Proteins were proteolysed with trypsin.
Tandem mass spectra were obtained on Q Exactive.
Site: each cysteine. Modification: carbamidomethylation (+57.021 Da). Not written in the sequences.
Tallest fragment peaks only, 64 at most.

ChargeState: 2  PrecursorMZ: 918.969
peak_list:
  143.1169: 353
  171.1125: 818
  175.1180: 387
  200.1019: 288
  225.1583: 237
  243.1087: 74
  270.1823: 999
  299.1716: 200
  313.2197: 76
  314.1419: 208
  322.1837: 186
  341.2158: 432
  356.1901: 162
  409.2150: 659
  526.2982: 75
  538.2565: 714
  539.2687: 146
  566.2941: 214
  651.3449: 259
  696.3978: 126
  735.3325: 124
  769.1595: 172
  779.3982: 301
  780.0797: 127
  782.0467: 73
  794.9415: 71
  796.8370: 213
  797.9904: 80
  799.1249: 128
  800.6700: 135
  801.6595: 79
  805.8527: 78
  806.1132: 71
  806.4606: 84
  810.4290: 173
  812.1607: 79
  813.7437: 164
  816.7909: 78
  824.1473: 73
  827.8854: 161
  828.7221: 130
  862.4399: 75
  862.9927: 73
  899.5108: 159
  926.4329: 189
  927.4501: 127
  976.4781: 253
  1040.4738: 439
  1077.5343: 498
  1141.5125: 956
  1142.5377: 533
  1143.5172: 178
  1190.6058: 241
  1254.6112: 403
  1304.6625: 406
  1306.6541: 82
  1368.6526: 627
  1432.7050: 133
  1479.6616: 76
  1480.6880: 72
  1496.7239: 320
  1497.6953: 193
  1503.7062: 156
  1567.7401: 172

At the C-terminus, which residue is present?
Arginine (R).

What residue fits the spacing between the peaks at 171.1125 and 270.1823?
The observed gap, 99.0698, agrees with the residue mass of valine (V), 99.0684.

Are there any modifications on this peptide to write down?
Yes, it bears oxidation on M10.

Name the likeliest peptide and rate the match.
GIVAQNLTNM[Oxidation]QIESFR, probability 0.99

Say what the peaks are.
y1 at 175.1180, y2 at 322.1837, y3 at 409.2150, y4 at 538.2565, y5 at 651.3449, y6 at 779.3982, y7 at 926.4329, y8 at 1040.4738, y9 at 1141.5125, y10 at 1254.6112, y11 at 1368.6526, y12 at 1496.7239, y13 at 1567.7401, b2 at 171.1125, b3 at 270.1823, b4 at 341.2158, b7 at 696.3978, y7-CH4SO at 862.4399, y8-CH4SO at 976.4781, y10-CH4SO at 1190.6058, y12-CH4SO at 1432.7050, y12-NH3 at 1479.6616, b6-NH3 at 566.2941, a2 at 143.1169, a4 at 313.2197, internal AQ at 200.1019, internal QN at 243.1087, internal VAQ at 299.1716, internal AQN at 314.1419, internal QNL at 356.1901